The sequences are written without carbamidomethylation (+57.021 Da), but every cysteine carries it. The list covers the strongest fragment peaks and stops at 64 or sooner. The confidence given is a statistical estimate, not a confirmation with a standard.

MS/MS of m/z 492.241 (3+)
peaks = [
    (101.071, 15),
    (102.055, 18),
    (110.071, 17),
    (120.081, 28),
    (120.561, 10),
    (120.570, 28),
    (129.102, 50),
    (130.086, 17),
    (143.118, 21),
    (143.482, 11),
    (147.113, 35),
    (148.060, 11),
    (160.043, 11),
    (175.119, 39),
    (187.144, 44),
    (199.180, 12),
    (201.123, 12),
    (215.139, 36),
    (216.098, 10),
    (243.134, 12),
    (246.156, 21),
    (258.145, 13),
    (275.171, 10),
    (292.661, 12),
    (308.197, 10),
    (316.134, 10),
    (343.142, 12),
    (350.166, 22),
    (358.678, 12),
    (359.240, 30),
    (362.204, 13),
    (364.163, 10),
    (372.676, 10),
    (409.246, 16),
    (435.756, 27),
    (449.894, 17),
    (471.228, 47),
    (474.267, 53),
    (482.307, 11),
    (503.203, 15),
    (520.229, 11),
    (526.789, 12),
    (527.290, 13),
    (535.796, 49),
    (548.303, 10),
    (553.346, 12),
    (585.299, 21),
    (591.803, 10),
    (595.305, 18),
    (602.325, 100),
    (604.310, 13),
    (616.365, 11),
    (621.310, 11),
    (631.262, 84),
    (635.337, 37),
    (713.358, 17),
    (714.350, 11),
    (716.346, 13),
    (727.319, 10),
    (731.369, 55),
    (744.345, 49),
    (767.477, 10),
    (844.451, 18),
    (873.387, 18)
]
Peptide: (+43.01)-DRMGQLEQDIAR - 0.75 / something unlisted - 0.25
Measured neutral mass: 1473.701 Da
Fragment ions:
immonium Q 101.071
immonium E 102.055
y(1) 175.119
LE-CO internal 215.139
LE internal 243.134
y(2) 246.156
y(5)-H2O^2 292.661
b(5)^2 316.134
y(3) 359.240
b(6)-NH3^2 364.163
b(6)^2 372.676
y(4) 474.267
b(4) 503.203
y(5)-NH3 585.299
y(5) 602.325
b(5) 631.262
y(6)-H2O 713.358
a(6) 716.346
b(6)-NH3 727.319
y(6) 731.369
b(6) 744.345
y(7) 844.451
b(7) 873.387

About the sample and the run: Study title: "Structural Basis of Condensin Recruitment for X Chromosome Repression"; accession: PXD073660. The origin of the sample is Caenorhabditis elegans. Experimental condition: treatment: BS3 cross-linking; dose: 0.5 mM BS3; extract: in-gel trypsin digest of cross-linked bands. Proteolytic enzyme: trypsin. MS used: Orbitrap Ascend.